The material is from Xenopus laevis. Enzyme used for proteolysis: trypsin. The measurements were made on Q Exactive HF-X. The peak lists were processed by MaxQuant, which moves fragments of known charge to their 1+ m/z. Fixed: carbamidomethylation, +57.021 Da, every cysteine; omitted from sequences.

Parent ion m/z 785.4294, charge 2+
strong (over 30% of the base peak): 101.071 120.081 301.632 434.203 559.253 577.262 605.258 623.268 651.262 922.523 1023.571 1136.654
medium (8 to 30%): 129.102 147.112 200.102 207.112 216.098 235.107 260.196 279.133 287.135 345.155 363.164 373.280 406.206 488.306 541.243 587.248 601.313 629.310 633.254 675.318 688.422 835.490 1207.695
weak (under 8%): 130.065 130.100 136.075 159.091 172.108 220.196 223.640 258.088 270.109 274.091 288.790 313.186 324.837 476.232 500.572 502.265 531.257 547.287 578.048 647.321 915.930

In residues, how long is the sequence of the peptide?
A total of 14 residues.

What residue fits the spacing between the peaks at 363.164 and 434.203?
The gap amounts to 71.039; the matching residue is alanine (A) at residue mass 71.037.

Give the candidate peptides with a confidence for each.
FSQAITSFSIDLLK
Reliability: near certain
Alternative assignments: none in contention

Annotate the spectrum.
y1 (147.112); y2 (260.196); y3 (373.280); y4 (488.306); y6 (688.422); y7 (835.490); y8 (922.523); y9 (1023.571); y10 (1136.654); y11 (1207.695); b2 (235.107); b3 (363.164); b4 (434.203); b5 (547.287); y1-H2O (129.102); b3-H2O (345.155); a2 (207.112); a4 (406.206); internal QA-CO (172.108); internal QA (200.102); internal SQ (216.098); internal SQA (287.135); internal QAI (313.186); Imm-Q (101.071); Imm-F (120.081)

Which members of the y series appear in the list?
y1, y2, y3, y4, y6, y7, y8, y9, y10 and y11.

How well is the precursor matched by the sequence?
Against the calculated m/z of 785.4298, the error is -0.5 ppm.

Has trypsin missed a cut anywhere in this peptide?
None.

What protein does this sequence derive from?
Alpha-2-antiplasmin isoform X1 (serpinf2.L, A0A1L8HD88), residues 215 to 228.